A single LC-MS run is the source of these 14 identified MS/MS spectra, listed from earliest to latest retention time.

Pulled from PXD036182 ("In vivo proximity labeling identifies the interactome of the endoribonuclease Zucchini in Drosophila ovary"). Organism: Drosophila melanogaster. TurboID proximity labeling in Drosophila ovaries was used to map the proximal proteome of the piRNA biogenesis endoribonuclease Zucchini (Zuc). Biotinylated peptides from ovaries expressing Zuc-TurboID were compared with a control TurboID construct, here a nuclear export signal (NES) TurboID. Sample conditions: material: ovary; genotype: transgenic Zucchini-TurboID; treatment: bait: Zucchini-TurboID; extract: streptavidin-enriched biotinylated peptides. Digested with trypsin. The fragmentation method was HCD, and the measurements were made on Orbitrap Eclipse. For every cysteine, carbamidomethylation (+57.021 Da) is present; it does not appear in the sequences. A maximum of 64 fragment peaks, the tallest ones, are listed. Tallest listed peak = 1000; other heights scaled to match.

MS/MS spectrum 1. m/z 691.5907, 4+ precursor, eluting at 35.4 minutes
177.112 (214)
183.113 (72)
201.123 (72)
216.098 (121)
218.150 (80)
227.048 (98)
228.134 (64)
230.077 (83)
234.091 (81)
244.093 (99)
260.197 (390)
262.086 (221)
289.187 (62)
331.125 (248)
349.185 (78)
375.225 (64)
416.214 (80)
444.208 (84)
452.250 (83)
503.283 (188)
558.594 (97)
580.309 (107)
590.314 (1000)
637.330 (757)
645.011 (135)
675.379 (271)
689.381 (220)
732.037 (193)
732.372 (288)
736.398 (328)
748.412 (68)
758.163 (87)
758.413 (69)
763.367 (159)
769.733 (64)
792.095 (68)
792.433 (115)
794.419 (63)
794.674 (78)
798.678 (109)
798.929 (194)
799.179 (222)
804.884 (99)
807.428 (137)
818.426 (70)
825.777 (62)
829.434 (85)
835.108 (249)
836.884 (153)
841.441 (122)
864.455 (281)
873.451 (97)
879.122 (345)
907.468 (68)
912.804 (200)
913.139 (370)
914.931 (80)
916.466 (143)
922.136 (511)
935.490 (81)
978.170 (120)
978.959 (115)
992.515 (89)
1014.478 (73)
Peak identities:
- y2 +AK, 218.15
- y3 +A, 289.19
- y4 +Y, 452.25
- y6 +GA, 580.31
- y7 +G, 637.33
- y8 +V, 736.40
- y9 +A, 807.43
- y10 +G, 864.46
- y11 +A, 935.49
- y12 +G, 992.52
- b2 +ND, 230.08
- b3 +T, 331.13
- b13^2, 763.37
- b14^2 +M[Oxidation], 836.88
- b16^2 +VG, 914.93
- b18^2 +AG, 978.96
- b19^2 +A, 1014.48
- y2-17, 201.12
- int VGA, 228.13
Ranking:
#1 NDTAEERKAFSYLM[Oxidation]VGAGAVGGAYAAK (confidence 99%)
Chemical formula: C120H187N33O40S
Explained intensity: 28%

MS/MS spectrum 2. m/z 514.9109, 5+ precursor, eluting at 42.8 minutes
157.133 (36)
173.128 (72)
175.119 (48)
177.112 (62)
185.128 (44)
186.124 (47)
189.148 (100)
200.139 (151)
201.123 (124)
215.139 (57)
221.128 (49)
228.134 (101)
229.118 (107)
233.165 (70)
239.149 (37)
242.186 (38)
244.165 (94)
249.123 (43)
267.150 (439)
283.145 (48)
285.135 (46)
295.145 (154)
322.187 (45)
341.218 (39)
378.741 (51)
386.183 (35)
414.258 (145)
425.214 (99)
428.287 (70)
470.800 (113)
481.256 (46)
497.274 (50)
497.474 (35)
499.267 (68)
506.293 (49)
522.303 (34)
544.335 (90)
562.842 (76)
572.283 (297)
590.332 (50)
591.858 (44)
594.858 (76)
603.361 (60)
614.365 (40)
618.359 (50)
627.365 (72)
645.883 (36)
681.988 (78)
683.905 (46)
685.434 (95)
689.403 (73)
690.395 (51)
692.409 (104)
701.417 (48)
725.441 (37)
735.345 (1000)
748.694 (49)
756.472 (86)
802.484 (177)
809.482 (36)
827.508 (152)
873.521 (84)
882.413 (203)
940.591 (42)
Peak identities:
- y2 +PK, 244.17
- y6, 685.43
- y7 +A, 756.47
- y7^2, 378.74
- y8 +A, 827.51
- y8^2, 414.26
- y9 +I, 940.59
- y9^2, 470.80
- y10^2 +F, 544.34
- y11^2 +T, 594.86
- b2 +VE, 229.12
- b11^2, 591.86
- b8-17, 809.48
- a2, 201.12
Ranking:
#1 VELKALATKLDVTTFIAAGKQKPK (confidence 90%)
Chemical formula: C118H204N30O33
Explained intensity: 21%
Source protein: Cystathionine beta-synthase (Cbs, Q9VRD9)

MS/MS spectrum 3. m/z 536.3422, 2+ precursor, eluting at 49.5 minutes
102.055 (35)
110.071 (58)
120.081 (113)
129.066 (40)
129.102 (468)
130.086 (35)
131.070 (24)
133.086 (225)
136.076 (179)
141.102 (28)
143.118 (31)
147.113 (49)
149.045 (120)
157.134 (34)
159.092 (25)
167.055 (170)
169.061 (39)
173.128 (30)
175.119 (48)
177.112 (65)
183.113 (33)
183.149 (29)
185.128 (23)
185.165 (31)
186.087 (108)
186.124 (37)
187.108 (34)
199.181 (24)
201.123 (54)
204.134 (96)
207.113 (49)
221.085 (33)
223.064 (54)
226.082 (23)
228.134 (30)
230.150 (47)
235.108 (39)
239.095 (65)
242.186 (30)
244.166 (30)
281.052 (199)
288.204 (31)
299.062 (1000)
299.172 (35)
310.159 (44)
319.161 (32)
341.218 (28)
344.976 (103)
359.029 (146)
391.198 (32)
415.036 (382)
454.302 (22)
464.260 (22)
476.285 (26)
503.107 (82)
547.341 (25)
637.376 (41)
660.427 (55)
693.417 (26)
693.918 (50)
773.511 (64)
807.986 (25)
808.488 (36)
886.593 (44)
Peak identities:
- y1 +K, 147.11
- y5, 547.34
- y6 +I, 660.43
- y7 +I, 773.51
- y8 +I, 886.59
- b2 +GQ, 186.09
- b3 +I, 299.17
- y1-18, 129.10
- y1-17, 130.09
- b2-17, 169.06
Ranking:
#1 GQIIISLLSK (confidence 90%)
Chemical formula: C49H90N12O14
Explained intensity: 18%
Source protein: E3 ubiquitin-protein ligase Smurf1 (Smurf, Q9V853)

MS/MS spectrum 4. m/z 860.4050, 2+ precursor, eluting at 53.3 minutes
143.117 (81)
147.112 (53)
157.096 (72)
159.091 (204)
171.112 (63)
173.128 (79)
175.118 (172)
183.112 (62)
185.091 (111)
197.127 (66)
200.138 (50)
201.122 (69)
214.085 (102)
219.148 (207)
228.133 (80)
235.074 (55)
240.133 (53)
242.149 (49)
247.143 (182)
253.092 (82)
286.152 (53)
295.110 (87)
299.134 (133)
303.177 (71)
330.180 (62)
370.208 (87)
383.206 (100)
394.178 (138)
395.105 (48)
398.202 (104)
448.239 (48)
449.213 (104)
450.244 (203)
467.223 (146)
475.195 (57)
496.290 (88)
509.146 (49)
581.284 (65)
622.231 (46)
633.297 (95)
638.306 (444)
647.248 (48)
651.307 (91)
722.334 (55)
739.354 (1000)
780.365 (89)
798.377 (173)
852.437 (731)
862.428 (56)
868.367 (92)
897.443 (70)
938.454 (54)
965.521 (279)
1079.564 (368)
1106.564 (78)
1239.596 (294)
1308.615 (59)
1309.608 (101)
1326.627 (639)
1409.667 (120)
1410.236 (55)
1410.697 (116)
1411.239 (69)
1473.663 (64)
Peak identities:
- y1 +R, 175.12
- y2 +Q, 303.18
- y3 +F, 450.24
- y4 +M, 581.28
- y5 +G, 638.31
- y6 +T, 739.35
- y7 +I, 852.44
- y8 +L, 965.52
- y9 +N, 1079.56
- y10 +C, 1239.60
- y11 +S, 1326.63
- y12 +M[Oxidation], 1473.66
- b2 +VF, 247.14
- b3 +M[Oxidation], 394.18
- b7, 868.37
- y2-17, 286.15
- y6-17, 722.33
- y11-18, 1308.62
- y11-17, 1309.61
- y12-64, 1409.67
- b3-64, 330.18
- a2, 219.15
- int NL-28, 200.14
- int NL, 228.13
- int M[Oxidation]S, 235.07
- int FM[Oxidation], 295.11
- int M[Oxidation]SC, 395.11
- int SCNL, 475.20
- int M[Oxidation]SCN, 509.15
Ranking:
#1 VFM[Oxidation]SCNLITGMFQR (confidence 99%)
Chemical formula: C74H118N20O21S3
Explained intensity: 66%
Source protein: Elongation factor 1-gamma (eEF1gamma, Q9NJH0)

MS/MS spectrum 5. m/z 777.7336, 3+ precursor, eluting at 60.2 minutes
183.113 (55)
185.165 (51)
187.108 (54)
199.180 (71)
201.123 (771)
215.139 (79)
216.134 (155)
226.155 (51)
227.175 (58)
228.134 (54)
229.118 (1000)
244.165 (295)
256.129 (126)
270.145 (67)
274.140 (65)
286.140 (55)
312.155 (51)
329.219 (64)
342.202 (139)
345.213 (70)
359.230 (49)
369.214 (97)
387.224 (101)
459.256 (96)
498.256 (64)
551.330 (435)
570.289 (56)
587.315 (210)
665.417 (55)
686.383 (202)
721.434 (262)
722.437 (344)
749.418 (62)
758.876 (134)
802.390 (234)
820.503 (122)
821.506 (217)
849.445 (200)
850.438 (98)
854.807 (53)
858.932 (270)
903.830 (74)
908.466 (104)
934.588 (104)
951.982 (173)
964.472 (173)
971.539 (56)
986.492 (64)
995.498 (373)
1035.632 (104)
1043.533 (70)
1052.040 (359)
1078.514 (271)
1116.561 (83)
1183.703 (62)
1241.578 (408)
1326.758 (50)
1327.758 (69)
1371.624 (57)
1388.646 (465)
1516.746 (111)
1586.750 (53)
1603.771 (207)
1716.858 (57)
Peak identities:
- y2 +PK, 244.17
- y3 +T, 345.21
- y4 +N, 459.26
- y5 +Q, 587.32
- y6 +V, 686.38
- y7 +Y, 849.45
- y8 +D, 964.47
- y9 +N, 1078.51
- y10 +Y, 1241.58
- y11 +F, 1388.65
- y12 +K, 1516.75
- y12^2, 758.88
- y13 +S, 1603.77
- y13^2, 802.39
- y14 +I, 1716.86
- y14^2, 858.93
- y15^2 +V, 908.47
- y16^2 +S, 951.98
- y17^2 +S, 995.50
- y18^2 +L, 1052.04
- y19^2 +E, 1116.56
- b2 +VE, 229.12
- b3 +L, 342.20
- y2-18, 226.16
- y5-17, 570.29
- y11-17, 1371.62
- y13-17, 1586.75
- y17-18^2, 986.49
- y18-17^2, 1043.53
- b5-18, 498.26
- a2, 201.12
- int SV, 187.11
- int SK, 216.13
- int VQ, 228.13
- int SSV-18, 256.13
- int SSV, 274.14
- int ISK, 329.22
- int LSSV, 387.22
Ranking:
#1 VELSSVISKFYNDYVQNTPK (confidence 99%)
Chemical formula: C106H163N25O34
Explained intensity: 73%
Source protein: Dolichyl-diphosphooligosaccharide--protein glycosyltransferase subunit DAD1 (Dad1, Q9VLM5)

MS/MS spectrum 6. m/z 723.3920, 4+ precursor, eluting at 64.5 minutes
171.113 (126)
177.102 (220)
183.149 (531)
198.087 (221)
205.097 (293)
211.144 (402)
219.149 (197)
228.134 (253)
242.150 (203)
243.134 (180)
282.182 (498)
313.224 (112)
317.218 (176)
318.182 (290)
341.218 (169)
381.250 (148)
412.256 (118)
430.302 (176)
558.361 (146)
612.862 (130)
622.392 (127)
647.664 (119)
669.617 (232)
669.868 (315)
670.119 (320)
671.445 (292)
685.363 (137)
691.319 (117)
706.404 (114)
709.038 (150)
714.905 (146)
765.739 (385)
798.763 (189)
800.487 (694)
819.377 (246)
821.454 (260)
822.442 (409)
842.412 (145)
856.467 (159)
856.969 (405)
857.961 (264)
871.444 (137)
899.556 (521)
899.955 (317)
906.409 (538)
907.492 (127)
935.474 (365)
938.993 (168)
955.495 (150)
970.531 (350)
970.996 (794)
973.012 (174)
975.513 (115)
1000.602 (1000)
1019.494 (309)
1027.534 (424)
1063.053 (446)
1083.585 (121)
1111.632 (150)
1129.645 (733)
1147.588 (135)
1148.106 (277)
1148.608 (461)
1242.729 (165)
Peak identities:
- y6, 691.32
- y8 +GA, 819.38
- y9 +S, 906.41
- y10 +L, 1019.49
- y11 +K, 1147.59
- y16^2, 871.44
- y17^2 +G, 899.96
- y18^2 +A, 935.47
- y19^2 +A, 971.00
- y19^3, 647.66
- y20^2 +I, 1027.53
- y20^3, 685.36
- y21^2 +A, 1063.05
- y21^3, 709.04
- y23^2 +GL, 1148.11
- y23^3, 765.74
- y24^3 +V, 798.76
- y25^3 +A, 822.44
- y27^4 +PL, 669.62
- y9-64, 842.41
- y10-64, 955.50
- y11-64, 1083.59
- y19-64^2, 938.99
- b3-18, 198.09
- int AVG, 228.13
- int GLA, 242.15
- int APL, 282.18
- int AIK, 313.22
- int LAVG, 341.22
- int PLAV, 381.25
- y27^4 isotope, 669.87
- y27^4 2nd isotope, 670.12
- y23^2 isotope, 1148.61
Ranking:
#1 GSAPLAVGLAIAAGHLCAIKLSGASM[Oxidation]NPAR (confidence 90%)
Chemical formula: C124H212N38O37S2
Explained intensity: 51%
Source protein: Aquaporin (Drip, Q9V5Z7)
Apparently also in the isolation window: GFLETVELQIGLK [z=2] - b2 205.10, y3 317.22, b3 318.18, y4 430.30, y5 558.36, y6 671.45, y7 800.49, y8 899.56, y9 1000.60, y10 1129.65, y11 1242.73

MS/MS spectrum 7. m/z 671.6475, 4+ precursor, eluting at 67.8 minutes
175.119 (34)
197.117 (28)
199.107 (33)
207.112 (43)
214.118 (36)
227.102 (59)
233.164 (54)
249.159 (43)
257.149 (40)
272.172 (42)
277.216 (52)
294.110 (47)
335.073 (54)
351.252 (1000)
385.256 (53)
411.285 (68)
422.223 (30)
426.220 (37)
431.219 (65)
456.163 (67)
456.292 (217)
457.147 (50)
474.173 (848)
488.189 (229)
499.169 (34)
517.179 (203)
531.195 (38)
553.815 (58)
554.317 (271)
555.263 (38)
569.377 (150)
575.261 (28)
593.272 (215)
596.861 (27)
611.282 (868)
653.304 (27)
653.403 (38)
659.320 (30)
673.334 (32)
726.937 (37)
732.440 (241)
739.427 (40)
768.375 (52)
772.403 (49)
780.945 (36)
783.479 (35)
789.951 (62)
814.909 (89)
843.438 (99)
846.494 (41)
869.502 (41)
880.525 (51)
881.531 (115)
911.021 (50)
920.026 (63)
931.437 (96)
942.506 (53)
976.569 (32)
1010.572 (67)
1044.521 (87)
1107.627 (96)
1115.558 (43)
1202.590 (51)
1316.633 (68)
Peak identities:
- y1 +R, 175.12
- y2 +P, 272.17
- y3 +L, 385.26
- y4 +A, 456.29
- y5 +L, 569.38
- y6 +Y, 732.44
- b13^2, 726.94
- b14^2 +I, 783.48
- b16^2 +GD, 869.50
- b17^2 +T, 920.03
- b18^2 +I, 976.57
- b17-18^2, 911.02
- a2, 233.16
Ranking:
#1 FIPKNVIATRAQLIGDTIYLALPR (confidence 90%)
Chemical formula: C125H207N33O32
Explained intensity: 15%

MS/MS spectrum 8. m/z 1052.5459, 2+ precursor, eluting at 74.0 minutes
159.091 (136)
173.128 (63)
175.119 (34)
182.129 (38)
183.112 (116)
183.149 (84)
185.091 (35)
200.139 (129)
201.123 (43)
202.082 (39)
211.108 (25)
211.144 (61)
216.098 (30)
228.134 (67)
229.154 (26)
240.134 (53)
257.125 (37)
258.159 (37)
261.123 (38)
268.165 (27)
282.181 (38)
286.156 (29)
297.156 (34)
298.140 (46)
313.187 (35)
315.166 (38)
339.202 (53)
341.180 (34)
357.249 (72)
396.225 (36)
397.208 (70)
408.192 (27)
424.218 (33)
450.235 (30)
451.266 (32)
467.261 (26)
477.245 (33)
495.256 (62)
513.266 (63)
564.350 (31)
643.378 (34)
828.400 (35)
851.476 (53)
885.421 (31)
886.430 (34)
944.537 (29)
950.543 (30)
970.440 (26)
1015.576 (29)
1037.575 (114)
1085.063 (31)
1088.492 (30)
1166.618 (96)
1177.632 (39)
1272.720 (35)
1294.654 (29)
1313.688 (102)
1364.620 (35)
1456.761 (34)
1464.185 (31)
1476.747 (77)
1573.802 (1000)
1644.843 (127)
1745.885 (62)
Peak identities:
- y1 +R, 175.12
- y3 +IY, 451.27
- y4 +I, 564.35
- y6 +TW, 851.48
- y7 +V, 950.54
- y8 +S, 1037.58
- y9 +E, 1166.62
- y10 +F, 1313.69
- y11 +Y, 1476.75
- y12 +P, 1573.80
- y13 +A, 1644.84
- y14 +T, 1745.89
- b3-18, 240.13
- b4-18, 341.18
- b6-18, 513.27
- int SL-28, 173.13
- int SL-18, 183.11
- int SL, 201.12
- int PY, 261.12
- int PYF, 408.19
- imm(W), 159.09
Ranking:
#1 GSLTTAPYFESVTWIIYR (confidence 99%)
Chemical formula: C100H146N22O28
Explained intensity: 57%
Source protein: Carbonic anhydrase 3, isoform A (CAH3, Q9W3C8)

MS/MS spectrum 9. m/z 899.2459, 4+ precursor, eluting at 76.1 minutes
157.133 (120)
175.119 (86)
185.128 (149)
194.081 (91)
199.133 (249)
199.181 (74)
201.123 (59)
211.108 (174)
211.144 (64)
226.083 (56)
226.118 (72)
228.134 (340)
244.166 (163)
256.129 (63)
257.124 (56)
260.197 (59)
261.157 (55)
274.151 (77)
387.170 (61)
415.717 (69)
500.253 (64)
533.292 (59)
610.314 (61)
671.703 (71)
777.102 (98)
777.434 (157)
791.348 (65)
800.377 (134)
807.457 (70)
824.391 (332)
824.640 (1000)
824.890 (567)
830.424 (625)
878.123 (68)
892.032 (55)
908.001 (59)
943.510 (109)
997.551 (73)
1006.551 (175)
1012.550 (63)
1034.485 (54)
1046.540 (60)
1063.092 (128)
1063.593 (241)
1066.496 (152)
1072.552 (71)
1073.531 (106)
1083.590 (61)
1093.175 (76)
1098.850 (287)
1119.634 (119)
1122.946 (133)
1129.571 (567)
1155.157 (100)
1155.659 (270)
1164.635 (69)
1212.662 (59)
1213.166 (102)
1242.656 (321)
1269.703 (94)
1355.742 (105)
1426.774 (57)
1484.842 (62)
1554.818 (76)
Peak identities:
- y2 +IK, 260.20
- y5 +SGE, 533.29
- y8 +PAE, 830.42
- y8^2, 415.72
- y9 +L, 943.51
- y10 +E, 1072.55
- y11 +G, 1129.57
- y12 +L, 1242.66
- y13 +I, 1355.74
- y14 +A, 1426.77
- y34^3, 1122.95
- b2 +VQ, 228.13
- b2-17, 211.11
- int PGT, 256.13
- int PGTM, 387.17
- int PGTML, 500.25
Ranking:
#1 VQPGTMLGIVGRTGSGKSSLIQAILGELPAESGEIK (confidence 90%)
Chemical formula: C156H269N43O51S
Explained intensity: 31%

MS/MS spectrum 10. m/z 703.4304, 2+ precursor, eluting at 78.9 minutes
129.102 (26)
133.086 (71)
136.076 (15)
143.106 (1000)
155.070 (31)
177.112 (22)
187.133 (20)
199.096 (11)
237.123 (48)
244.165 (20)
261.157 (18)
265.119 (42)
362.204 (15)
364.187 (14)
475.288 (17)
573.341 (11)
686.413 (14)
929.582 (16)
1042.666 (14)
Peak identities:
- y2 +PK, 244.17
- y8, 929.58
- y9 +I, 1042.67
- b2 +TY, 265.12
- b3 +V, 364.19
- y1-18, 129.10
- a2, 237.12
- imm(Y), 136.08
Ranking:
#1 TYVIALQFLLPK (confidence 90%)
Chemical formula: C70H112N14O16
Explained intensity: 14%
Source protein: E3 ubiquitin-protein ligase listerin (Ltn1, Q9VW09)

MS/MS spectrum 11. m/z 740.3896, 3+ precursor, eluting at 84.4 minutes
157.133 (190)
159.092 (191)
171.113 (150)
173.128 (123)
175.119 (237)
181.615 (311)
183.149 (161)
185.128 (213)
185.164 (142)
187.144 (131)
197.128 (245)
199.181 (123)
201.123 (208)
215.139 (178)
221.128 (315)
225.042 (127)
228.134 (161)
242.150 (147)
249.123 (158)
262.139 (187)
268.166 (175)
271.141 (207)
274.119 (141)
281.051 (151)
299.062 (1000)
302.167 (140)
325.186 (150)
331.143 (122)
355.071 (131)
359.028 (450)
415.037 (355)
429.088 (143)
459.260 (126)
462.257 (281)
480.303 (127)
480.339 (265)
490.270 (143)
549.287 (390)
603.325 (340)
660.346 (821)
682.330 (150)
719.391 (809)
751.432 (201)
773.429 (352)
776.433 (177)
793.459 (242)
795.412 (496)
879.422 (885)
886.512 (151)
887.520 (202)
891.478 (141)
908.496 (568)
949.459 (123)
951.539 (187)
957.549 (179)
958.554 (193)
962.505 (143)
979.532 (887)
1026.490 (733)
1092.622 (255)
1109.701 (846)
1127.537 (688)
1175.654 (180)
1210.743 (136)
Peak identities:
- y2 +DK, 262.14
- y4 +SL, 462.26
- y5 +S, 549.29
- y7 +GL, 719.39
- y8 +C, 879.42
- y9 +F, 1026.49
- y10 +T, 1127.54
- b6, 682.33
- b7 +L, 795.41
- b8 +L, 908.50
- b9 +A, 979.53
- b10 +I, 1092.62
- b8-17, 891.48
- b9-17, 962.51
- b11-18, 1175.65
- a9, 951.54
- int PVQ, 325.19
- int CGL, 331.14
- imm(W), 159.09
Ranking:
#1 WPVQNGLLAITFCGLSSLDK (confidence 99%)
Chemical formula: C101H159N25O29S
Explained intensity: 41%
Source protein: Nucleolar pre-ribosomal-associated protein 1 (Dmel\CG12499, Q9VD07)

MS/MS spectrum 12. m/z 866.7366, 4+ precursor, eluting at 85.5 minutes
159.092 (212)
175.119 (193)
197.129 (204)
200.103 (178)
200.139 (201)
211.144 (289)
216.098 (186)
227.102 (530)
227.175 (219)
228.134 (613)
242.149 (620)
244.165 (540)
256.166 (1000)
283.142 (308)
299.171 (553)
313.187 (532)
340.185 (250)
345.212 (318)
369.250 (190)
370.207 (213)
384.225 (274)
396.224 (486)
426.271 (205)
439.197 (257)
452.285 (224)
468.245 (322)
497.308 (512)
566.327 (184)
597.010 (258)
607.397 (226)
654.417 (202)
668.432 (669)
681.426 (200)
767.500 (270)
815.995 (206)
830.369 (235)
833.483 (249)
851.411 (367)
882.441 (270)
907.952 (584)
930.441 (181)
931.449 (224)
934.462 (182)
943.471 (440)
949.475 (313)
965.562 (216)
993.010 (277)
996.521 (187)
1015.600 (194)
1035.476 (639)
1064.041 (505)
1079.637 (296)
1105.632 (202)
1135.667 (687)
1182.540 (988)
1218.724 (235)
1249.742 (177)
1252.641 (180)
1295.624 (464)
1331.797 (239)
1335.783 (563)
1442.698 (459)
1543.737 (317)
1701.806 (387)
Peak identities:
- y2 +PK, 244.17
- y3 +T, 345.21
- y6 +PLI, 668.43
- y7 +V, 767.50
- y10 +NSH, 1105.63
- y11 +L, 1218.72
- y12 +L, 1331.80
- y15^2 +SVL, 816.00
- y19^2, 1015.60
- y20^2 +Q, 1079.64
- b3 +YFQ, 439.20
- b8-18, 949.48
- a2, 283.14
Ranking:
#1 YFQLQSSIPELQASQLSVLLLNSHVPLITPK (confidence 90%)
Chemical formula: C160H259N39O46
Explained intensity: 18%
Source protein: RE07815p (Ugt317A1, Q9W228)

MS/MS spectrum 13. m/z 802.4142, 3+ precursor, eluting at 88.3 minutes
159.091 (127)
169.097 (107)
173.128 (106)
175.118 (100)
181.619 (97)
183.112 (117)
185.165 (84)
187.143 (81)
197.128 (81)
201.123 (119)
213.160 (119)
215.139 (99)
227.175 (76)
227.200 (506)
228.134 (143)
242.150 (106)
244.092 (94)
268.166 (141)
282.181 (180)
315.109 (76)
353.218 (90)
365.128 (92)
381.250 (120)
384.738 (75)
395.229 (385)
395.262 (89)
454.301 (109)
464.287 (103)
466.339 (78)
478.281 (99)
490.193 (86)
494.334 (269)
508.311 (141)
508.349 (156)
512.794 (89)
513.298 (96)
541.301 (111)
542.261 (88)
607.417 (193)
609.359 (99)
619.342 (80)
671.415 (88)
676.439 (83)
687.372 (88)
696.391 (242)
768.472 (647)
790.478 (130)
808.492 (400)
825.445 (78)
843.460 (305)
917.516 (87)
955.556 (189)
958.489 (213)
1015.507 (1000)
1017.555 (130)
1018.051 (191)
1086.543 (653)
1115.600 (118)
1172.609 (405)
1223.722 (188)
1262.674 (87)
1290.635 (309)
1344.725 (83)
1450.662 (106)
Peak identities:
- y3 +FTK, 395.23
- y4 +I, 508.31
- y5 +T, 609.36
- y6 +S, 696.39
- y7 +F, 843.46
- y8 +D, 958.49
- y9 +G, 1015.51
- y10 +A, 1086.54
- y12 +GF, 1290.64
- y13 +C, 1450.66
- b2 +VP, 197.13
- b3 +A, 268.17
- b4 +L, 381.25
- b5 +I, 494.33
- b6 +L, 607.42
- b8 +SN, 808.49
- b9 +F, 955.56
- b10 +C, 1115.60
- b11 +G, 1172.61
- y7-18, 825.45
- b7-18, 676.44
- b8-18, 790.48
- a5, 466.34
- int PA, 169.10
- int LS-28, 173.13
- int LS-18, 183.11
- int TI-28, 187.14
- int LS, 201.12
- int TI, 215.14
- int LI, 227.18
- int AGD, 244.09
- int PAL, 282.18
- int FCG, 365.13
- int PALI, 395.26
- int PALIL, 508.35
Ranking:
#1 VPALILSNFCGFAGDFSTIFTK (confidence 98%)
Chemical formula: C113H169N25O31S
Explained intensity: 64%

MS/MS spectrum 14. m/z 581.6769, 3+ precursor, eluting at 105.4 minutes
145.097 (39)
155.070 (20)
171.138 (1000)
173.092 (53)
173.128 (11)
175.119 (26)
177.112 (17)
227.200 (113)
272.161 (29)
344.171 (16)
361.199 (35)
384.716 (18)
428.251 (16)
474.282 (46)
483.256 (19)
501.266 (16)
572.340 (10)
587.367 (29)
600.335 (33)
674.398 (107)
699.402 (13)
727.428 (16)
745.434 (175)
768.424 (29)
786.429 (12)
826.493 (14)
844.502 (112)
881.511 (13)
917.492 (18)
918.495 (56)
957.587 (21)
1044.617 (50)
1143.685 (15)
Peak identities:
- y1 +R, 175.12
- y2 +W, 361.20
- y3 +L, 474.28
- y4 +L, 587.37
- y5 +S, 674.40
- y6 +A, 745.43
- y7 +V, 844.50
- y8 +L, 957.59
- y9 +S, 1044.62
- y10 +V, 1143.69
- b2 +TA, 173.09
- b3 +V, 272.16
- b6 +ATG, 501.27
- b7 +V, 600.34
- b8 +V, 699.40
- b9 +S, 786.43
- y2-17, 344.17
- y6-18, 727.43
- y7-18, 826.49
- b6-18, 483.26
- b9-18, 768.42
- b10-18, 881.51
- a2, 145.10
- a7, 572.34
Ranking:
#1 TAVATGVVSLVASLLWR (confidence 99%)
Chemical formula: C80H135N21O22
Explained intensity: 42%
Source protein: Transmembrane protein 11 homolog, mitochondrial (Pmi, Q8IQ56)